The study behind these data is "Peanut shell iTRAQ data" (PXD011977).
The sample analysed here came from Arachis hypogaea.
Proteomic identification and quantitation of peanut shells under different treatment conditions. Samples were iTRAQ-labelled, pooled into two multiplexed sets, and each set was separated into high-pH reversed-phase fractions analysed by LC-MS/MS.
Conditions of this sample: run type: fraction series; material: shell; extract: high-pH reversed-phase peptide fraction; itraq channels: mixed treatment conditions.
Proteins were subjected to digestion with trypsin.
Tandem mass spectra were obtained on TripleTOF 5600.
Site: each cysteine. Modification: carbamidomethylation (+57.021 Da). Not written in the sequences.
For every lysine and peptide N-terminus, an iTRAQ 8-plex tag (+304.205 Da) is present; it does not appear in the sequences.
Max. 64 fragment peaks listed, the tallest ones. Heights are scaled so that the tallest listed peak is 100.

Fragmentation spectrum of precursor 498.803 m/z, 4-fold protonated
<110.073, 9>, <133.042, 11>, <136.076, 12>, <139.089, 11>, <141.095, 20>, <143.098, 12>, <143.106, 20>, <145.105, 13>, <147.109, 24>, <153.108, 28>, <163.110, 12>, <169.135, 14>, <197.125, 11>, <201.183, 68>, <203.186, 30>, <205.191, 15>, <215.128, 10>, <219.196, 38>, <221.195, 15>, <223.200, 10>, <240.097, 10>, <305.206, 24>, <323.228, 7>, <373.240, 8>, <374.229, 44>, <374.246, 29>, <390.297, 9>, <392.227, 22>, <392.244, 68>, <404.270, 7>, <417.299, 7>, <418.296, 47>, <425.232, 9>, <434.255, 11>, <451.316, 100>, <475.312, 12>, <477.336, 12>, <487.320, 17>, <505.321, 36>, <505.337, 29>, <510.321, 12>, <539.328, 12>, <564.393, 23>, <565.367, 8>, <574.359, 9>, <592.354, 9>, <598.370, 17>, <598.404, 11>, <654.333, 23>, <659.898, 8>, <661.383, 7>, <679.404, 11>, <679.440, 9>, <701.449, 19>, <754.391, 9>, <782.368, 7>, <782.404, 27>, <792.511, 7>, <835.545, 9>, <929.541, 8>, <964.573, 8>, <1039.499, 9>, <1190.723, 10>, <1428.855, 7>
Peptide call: IQQQLLELDRK, probability 90%
Mods: only the fixed ones | Chemical formula: C74[13C]14H154N24[15N]2O25 | Calculated mass: 1991.1989 Da | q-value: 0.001 | Precursor neutral mass: 1991.183 Da
Peak assignments:
451.316: y1
418.296: b1
539.328: y6++
1190.723: y7
390.297: a1
659.898: y8++
964.573: y5
1428.855: y9-H2O